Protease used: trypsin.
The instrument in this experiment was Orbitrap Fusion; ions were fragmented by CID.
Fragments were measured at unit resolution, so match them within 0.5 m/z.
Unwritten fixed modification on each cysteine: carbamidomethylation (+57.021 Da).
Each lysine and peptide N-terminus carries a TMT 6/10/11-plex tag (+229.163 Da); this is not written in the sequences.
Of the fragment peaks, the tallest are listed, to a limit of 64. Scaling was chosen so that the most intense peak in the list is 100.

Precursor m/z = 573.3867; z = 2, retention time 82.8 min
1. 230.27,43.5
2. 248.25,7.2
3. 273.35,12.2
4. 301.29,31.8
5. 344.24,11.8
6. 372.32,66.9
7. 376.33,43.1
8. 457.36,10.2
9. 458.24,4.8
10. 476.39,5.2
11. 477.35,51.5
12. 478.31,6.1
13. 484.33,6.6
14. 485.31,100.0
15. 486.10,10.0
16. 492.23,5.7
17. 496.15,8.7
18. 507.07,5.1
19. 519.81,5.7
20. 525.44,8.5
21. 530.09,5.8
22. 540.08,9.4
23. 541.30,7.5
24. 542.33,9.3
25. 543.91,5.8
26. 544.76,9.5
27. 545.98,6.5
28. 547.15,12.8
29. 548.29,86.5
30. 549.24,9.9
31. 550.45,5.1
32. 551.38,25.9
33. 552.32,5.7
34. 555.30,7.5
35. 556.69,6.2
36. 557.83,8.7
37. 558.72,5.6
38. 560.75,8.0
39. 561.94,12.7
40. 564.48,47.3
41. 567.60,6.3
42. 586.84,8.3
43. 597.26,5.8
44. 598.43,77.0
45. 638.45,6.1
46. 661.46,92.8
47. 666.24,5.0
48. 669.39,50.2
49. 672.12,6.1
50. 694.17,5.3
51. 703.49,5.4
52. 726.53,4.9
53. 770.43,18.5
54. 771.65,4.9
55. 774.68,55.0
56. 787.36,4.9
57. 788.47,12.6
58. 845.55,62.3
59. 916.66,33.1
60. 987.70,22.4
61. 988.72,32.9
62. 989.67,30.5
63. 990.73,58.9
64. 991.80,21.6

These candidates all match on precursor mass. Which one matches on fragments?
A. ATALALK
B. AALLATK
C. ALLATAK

It is B, AALLATK. The counts of b and y ions that match are 7 for A, 12 for B and 6 for C.

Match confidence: 90%
Lower-ranked matches: AAILATK	10%
Fragment annotation under the best match: 273.35 [a1]; 301.29 [b1]; 344.24 [a2]; 372.32 [b2]; 376.33 [y1]; 457.36 [a3]; 477.35 [y2]; 478.31 [y2 13C]; 485.31 [b3]; 548.29 [y3]; 549.24 [y3 13C]; 564.48 [precursor-H2O++]; 598.43 [b4]; 661.46 [y4]; 669.39 [b5]; 770.43 [b6]; 774.68 [y5]; 845.55 [y6]